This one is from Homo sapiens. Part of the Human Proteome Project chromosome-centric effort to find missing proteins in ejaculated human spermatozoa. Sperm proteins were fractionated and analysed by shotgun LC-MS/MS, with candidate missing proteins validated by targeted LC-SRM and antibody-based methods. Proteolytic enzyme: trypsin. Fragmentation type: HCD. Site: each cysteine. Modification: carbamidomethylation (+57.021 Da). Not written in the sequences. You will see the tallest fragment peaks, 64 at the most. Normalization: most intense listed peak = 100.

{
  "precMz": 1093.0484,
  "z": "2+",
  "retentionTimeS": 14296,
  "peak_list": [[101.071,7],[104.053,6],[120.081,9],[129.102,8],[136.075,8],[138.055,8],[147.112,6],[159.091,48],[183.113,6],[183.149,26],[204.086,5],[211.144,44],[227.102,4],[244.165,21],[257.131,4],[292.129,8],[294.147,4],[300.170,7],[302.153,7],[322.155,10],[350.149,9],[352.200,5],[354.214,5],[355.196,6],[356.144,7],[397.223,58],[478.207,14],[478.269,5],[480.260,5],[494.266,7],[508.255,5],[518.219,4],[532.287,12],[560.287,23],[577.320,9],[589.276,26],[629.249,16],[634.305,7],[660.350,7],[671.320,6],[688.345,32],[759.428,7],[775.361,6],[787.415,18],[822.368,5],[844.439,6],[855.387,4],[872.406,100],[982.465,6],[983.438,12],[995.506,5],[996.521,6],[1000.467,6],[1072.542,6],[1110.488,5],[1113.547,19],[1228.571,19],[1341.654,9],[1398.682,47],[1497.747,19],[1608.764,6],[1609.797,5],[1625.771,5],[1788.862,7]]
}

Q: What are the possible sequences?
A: PLWYQVGLDLQPWGCQPK [firm]

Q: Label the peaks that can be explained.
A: 101.071 (Q immonium); 129.102 (y1-H2O); 136.075 (Y immonium); 147.112 (y1); 159.091 (W immonium); 183.149 (a2); 211.144 (b2); 244.165 (y2); 292.129 (int YQ); 300.170 (int LW); 322.155 (int WY-CO); 350.149 (int WY); 354.214 (y3-H2O); 355.196 (y3-NH3); 397.223 (b3); 478.207 (int WYQ); 532.287 (a4); 560.287 (b4); 589.276 (y5); 629.249 (int PWGCQ); 660.350 (a5); 671.320 (b5-NH3); 688.345 (b5); 775.361 (y6); 787.415 (b6); 844.439 (b7); 855.387 (y7-NH3); 872.406 (y7); 983.438 (y8-NH3); 1000.467 (y8); 1072.542 (b9); 1113.547 (y9); 1228.571 (y10); 1341.654 (y11); 1398.682 (y12); 1497.747 (y13); 1788.862 (y15)

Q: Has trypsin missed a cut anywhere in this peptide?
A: No missed cleavages.

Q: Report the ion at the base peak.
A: m/z 872.406 is due to y7, that is, the last 7 residues (PWGCQPK), charge 1+.

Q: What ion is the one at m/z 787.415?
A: You are looking at b6 at m/z 787.415, which corresponds to the first 6 residues (PLWYQV), charge 1+.

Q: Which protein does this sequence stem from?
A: Transmembrane protein 89 (TMEM89, A2RUT3), residues 26 to 43.